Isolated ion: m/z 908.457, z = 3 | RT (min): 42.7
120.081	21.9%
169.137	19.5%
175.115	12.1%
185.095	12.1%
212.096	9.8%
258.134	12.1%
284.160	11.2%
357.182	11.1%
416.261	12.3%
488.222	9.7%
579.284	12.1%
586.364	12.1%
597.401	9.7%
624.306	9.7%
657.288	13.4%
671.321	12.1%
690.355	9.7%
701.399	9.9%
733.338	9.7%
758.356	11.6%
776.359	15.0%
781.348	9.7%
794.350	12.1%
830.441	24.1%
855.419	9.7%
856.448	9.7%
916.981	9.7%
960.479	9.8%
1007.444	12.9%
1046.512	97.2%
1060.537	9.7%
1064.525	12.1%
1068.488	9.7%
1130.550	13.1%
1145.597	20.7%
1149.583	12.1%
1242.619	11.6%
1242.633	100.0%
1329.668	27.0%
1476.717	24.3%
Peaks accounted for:
120.081,imm(F)
284.160,internal SPV
357.182,b4-H2O
416.261,y4
579.284,b6
586.364,y6
701.399,y7
776.359,b9-H2O
830.441,y8
916.981,y18++
1046.512,y10
1064.525,y22-NH3++
1130.550,b13-H2O
1145.597,y11
1242.633,y12
1329.668,y13
1476.717,y14
Best match: TSSVGFGASPLGSVFSPVSEEDAVAAVR, probable
Theoretical neutral mass: 2722.3450 Da
Explained intensity: 63%
Backbone bonds with an ion: 11 of 27
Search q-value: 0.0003
From protein: L-galactose dehydrogenase (E5676_scaffold13G001760, A0A5A7SPF2)
Protein positions: 20-47
Order not fixed by the main ion series: T1-F6, G7-P10, L11-V14, S19-E20, A23-V24, A25-R28

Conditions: The biological source of the sample is Cucumis melo var. momordica. The sample: material: phloem sap extracellular vesicles. The protease used was trypsin. These spectra were measured on TripleTOF 5600.